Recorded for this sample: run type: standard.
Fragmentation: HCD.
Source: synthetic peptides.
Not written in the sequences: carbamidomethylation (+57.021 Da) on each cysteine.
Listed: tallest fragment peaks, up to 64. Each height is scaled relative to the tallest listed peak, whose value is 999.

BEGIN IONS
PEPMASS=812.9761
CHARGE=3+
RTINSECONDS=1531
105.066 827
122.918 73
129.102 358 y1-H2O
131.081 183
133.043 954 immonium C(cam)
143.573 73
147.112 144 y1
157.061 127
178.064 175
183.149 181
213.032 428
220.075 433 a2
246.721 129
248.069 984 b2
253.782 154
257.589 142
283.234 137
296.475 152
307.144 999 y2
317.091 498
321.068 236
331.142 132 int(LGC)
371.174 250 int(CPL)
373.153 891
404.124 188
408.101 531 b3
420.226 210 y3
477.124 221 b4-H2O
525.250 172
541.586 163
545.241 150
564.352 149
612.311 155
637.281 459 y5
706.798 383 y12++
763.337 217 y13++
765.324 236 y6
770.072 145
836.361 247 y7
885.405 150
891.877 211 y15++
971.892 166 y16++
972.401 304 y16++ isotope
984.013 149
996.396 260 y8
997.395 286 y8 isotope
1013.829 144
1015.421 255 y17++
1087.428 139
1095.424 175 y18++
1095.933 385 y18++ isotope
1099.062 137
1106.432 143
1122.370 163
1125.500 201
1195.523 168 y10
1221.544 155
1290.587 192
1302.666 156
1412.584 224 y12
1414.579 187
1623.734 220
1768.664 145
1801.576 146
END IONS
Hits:
1. SCCSCCPLGCAKCAQGCICK, 99%
Formula: C90H153N31O32S8; Calculated mass: 2435.9064 Da; Error: +0.0 ppm; Matched intensity: 54%; Cleavages seen: 14 of 19; Measured neutral mass: 2435.906 Da